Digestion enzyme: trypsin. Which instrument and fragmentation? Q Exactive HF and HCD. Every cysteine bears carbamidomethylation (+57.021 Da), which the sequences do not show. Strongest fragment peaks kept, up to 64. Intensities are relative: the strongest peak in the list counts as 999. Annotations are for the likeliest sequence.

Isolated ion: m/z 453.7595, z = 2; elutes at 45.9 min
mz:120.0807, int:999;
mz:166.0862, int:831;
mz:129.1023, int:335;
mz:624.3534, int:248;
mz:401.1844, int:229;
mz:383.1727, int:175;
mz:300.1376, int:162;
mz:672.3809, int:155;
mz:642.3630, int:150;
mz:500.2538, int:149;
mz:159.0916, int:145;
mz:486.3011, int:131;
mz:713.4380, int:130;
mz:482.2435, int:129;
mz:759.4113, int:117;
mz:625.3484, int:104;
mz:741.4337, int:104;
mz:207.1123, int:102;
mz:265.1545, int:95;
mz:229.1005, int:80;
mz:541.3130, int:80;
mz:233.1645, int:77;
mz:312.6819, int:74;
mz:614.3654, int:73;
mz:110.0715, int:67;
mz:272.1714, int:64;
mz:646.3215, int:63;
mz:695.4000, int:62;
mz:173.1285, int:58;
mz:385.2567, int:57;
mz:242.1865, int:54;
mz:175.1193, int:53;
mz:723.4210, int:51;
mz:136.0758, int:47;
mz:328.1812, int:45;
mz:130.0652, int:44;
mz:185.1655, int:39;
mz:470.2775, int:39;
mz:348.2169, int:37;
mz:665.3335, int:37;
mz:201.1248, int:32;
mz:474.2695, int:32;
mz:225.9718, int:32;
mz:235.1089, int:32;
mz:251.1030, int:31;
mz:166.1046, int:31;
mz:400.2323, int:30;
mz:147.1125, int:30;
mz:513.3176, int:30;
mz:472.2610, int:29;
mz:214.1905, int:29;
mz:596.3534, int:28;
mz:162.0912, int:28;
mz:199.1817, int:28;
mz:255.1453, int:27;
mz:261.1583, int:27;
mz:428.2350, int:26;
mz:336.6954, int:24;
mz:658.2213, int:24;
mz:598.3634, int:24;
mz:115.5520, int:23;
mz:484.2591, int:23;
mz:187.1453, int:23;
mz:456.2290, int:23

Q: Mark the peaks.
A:
  166.0862 y(1)+ +F
  265.1545 y(2)+ +V
  665.3335 y(6)+
  242.1865 b(2)+ +KI
  470.2775 b(4)+ +PM
  541.3130 b(5)+ +A
  642.3630 b(6)+ +T
  741.4337 b(7)+ +V
  624.3534 b(6)-H2O+
  312.6819 b(6)-H2O++
  723.4210 b(7)-H2O+
  214.1905 a(2)+
  513.3176 a(5)+
  614.3654 a(6)+
  713.4380 a(7)+
  173.1285 int. TV-CO
  201.1248 int. TV
  229.1005 int. PM
  300.1376 int. PMA
  401.1844 int. PMAT
  500.2538 int. PMATV
  120.0807 immonium F

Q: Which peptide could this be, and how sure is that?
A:
  KIPMATVF, probability 95%

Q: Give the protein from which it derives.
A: Glycogen [starch] synthase (SMAX5B_007693, A0A2U9B260), residues 197 to 204; it is shared, with other genes numbering 3.